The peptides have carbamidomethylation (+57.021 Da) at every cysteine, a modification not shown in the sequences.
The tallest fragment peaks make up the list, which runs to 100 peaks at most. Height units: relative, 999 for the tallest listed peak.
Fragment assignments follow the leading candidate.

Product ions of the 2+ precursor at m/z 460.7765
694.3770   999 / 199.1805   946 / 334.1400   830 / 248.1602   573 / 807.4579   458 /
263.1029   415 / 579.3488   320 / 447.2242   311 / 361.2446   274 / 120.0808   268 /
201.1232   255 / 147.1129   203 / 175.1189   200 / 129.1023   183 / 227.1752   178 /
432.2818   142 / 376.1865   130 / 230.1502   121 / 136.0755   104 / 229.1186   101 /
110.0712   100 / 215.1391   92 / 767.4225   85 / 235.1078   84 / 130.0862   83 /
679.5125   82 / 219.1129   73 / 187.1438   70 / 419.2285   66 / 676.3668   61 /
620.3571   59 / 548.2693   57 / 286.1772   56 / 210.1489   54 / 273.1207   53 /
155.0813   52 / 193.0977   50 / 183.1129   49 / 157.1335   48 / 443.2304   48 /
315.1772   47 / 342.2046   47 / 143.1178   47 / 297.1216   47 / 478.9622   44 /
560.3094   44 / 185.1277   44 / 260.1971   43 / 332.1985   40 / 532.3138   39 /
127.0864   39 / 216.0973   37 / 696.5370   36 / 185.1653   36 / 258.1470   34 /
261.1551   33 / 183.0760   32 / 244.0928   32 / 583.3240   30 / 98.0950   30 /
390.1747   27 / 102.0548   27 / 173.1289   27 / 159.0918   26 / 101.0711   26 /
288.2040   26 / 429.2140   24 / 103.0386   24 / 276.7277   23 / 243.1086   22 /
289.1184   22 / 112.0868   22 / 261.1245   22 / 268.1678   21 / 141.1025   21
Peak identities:
  694.3770 y6+
  199.1805 a2+
  334.1400 DFA internal
  248.1602 y2+
  807.4579 y7+
  263.1029 DF internal
  579.3488 y5+
  447.2242 LDFA internal
  361.2446 y3+
  120.0808 immonium F
  201.1232 LD-CO internal
  147.1129 y1+
  129.1023 y1-H2O+
  227.1752 b2+
  432.2818 y4+
  376.1865 LDF internal
  230.1502 y2-H2O+
  229.1186 LD internal
  215.1391 IT internal
  235.1078 DF-CO internal
  130.0862 y1-NH3+
  219.1129 FA internal
  187.1438 IT-CO internal
  676.3668 y6-H2O+
  286.1772 AIT internal
  157.1335 AI-CO internal
  342.2046 b3+
  560.3094 b5+
  185.1277 AI internal
  332.1985 FAI internal
  532.3138 a5+
  268.1678 AIT-H2O internal
Suggested sequence: LLDFAITK
Estimated probability: 99%
Monoisotopic mass: 919.5379 Da; Share of listed intensity explained: 79%; Cleavages seen: 7 of 7; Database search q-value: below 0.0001; Source protein: CHK kinase-like domain-containing protein (g.17641, A0A1B6GPN4); Position in protein: 269-276; Observed mass: 919.538 Da

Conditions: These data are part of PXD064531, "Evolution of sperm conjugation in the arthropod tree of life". Sample conditions: organism: Cuerna striata; material: spermatostyles (pooled from several males); extract: SDS-PAGE gel slice, in-gel tryptic digest; fraction: gel slice 2. Peptides were produced with trypsin as the protease. The instrument used was Orbitrap Fusion Lumos.